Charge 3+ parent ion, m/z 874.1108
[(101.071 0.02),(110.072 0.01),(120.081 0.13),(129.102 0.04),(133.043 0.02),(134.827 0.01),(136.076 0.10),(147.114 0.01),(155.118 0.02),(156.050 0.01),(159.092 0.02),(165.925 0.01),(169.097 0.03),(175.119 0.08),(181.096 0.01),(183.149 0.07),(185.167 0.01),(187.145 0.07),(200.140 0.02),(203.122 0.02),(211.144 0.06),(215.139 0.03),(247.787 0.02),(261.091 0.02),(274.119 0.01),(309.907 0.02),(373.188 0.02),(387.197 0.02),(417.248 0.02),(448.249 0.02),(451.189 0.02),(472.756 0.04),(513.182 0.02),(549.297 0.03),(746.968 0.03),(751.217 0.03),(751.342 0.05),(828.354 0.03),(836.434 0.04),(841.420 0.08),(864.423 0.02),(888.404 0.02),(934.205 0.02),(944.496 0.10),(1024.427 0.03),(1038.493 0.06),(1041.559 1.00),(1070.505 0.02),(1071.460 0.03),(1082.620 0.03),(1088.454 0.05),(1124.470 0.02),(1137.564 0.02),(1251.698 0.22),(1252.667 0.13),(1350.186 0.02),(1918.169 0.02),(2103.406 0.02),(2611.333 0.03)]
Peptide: VMEDEELNQPAIPLPPTTLDELR (90%)
Elemental formula: C114H186N28O40S; Intensity explained: 58%; Bond coverage: 6 of 22; Protein: C2 domain-containing protein (Tb07.28B13.500, Q57WH0); Residues: 97-119; Taxon: Trypanosoma brucei
Peaks accounted for:
  1041.56 y9+
  1251.70 y11+
  944.50 y8+
  175.12 y1+
  183.15 internal IP-CO
  187.15 internal TL-CO
  211.14 internal IP
  1088.45 b9+
  472.76 y8++
  169.10 internal PA
  828.35 b7-H2O+
  215.14 internal TL
  417.25 y3+
  261.09 internal ME
  203.12 a2+
  101.07 immonium Q

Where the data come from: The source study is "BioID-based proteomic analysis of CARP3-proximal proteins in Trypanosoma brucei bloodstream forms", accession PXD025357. In terms of species, the sample is from Trypanosoma brucei. Sample details: material: cells; time: bloodstream form. Cleaved with trypsin. Mass spectrometer: Q Exactive. Charge deconvolution was applied to those fragments whose charge was readable.